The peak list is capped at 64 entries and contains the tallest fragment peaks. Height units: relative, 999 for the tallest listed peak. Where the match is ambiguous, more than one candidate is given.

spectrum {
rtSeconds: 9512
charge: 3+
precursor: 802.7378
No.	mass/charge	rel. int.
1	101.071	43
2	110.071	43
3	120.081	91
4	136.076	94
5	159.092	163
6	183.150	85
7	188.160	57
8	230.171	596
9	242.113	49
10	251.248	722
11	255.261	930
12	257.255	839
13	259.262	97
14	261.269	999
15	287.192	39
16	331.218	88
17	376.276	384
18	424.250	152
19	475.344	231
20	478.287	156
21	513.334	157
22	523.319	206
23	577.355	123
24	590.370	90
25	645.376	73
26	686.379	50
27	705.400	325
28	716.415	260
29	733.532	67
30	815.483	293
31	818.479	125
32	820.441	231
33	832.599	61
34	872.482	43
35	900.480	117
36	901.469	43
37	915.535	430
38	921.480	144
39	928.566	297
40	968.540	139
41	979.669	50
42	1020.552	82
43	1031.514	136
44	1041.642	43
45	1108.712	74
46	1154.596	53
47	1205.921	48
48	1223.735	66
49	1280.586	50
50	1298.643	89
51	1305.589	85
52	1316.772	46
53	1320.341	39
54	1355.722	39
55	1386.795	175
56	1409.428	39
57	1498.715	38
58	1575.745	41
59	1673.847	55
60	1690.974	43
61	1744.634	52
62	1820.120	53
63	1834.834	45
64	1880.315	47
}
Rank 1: (+229.16)-GHVYDVMC(+57.02)NWPIDDVK(+229.16) (near certain)
Mods: a TMT 6/10/11-plex tag on the N-terminus, carbamidomethylation on C8 and a TMT 6/10/11-plex tag on K16; Intensity explained: 31%; Bonds covered: 13 of 15; From protein: Malic enzyme (MGAL_10B065400, A0A8B6DXM7); Location: 177-192; Species: Mytilus galloprovincialis; Observed mass: 2405.192 Da
Assigned peaks: 376.276 [y(1)], 475.344 [y(2)], 590.370 [y(3)], 705.400 [y(4)], 818.479 [y(5)], 915.535 [y(6)], 287.192 [b(1)], 424.250 [b(2)], 523.319 [b(3)], 686.379 [b(4)], 900.480 [b(6)], 1031.514 [b(7)], 1305.589 [b(9)], 872.482 [a(6)], 110.071 [immonium H], 136.076 [immonium Y], 159.092 [immonium W], 230.171 [intact tag]
Likely co-fragmented peptide: (+229.16)-TFVQDTVYDEFVK(+229.16)K(+229.16)/3 at m/z 802.79, with 478.287 [b(2)], 577.355 [b(3)], 733.532 [y(2)], 820.441 [b(5)], 832.599 [y(3)], 979.669 [y(4)], 1020.552 [b(7)], 1108.712 [y(5)], 1223.735 [y(6)], 1298.643 [b(9)], 1386.795 [y(7)]

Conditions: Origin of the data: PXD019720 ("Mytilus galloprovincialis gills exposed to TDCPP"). The sample originates from Mytilus galloprovincialis. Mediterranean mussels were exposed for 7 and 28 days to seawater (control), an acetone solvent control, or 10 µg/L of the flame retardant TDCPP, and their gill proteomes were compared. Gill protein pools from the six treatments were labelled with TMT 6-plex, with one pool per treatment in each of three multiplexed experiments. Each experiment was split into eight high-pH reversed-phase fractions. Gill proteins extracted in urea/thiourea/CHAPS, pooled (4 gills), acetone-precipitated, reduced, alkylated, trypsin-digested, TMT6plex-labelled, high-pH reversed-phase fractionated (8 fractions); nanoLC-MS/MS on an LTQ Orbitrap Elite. Experimental condition: run type: fraction series; material: gills; mixed conditions: control, solvent control (acetone) and TDCPP 10 µg/L at 7 and 28 days; extract: high pH reversed-phase peptide fraction; fraction: fraction 5. The digest was prepared with trypsin. Analysis was carried out on LTQ Orbitrap Elite.